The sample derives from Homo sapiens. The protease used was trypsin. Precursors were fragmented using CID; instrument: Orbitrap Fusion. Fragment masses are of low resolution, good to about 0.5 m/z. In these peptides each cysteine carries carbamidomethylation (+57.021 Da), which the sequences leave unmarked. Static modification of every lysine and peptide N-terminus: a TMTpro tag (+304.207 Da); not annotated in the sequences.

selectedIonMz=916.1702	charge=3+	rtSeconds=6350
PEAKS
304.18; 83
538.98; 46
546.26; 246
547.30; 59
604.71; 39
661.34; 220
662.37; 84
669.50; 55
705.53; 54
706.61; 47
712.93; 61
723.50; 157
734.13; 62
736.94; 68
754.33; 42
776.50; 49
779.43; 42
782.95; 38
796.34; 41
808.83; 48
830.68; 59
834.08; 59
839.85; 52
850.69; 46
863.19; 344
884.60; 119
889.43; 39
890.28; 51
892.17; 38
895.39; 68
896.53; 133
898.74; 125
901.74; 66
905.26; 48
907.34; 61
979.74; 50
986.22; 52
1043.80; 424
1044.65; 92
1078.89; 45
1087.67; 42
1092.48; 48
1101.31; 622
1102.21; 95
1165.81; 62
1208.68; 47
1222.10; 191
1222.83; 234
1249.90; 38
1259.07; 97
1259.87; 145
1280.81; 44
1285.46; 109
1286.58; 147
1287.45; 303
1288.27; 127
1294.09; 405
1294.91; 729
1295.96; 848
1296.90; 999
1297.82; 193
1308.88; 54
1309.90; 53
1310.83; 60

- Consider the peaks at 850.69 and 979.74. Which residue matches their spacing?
  The spacing comes out at 129.05. That corresponds to glutamate (E), residue mass 129.04.

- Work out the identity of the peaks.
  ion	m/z
y2 +ER	304.18
y4 +LE	546.26
y5 +D	661.34
y6 +D	776.50
y7 +K	1208.68
y8²⁺ +E	669.50
y9²⁺ +E	734.13
y11²⁺ +AE	834.08
y12²⁺ +T	884.60
b2 +LK	850.69
b3 +E	979.74
b6 +TAE	1280.81
b7²⁺ +E	705.53
b9²⁺ +EK	986.22
b10²⁺ +D	1043.80
b11²⁺ +D	1101.31
b13²⁺ +LE	1222.10
b14²⁺ +E	1286.58
y4 isotope	547.30
y5 isotope	662.37

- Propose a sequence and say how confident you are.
  #1 LKETAEEEKDDLEER: 99%

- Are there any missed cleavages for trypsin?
  Number missed: 2, directly after K2 and K9.

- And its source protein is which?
  Golgin subfamily B member 1 (GOLGB1, Q14789), residues 1911 to 1925.

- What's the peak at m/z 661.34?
  The signal at m/z 661.34 corresponds to y5, namely the last 5 residues (DLEER), charge 1+.

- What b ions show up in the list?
  b2, b3, b6, b7, b9, b10, b11, b13 and b14.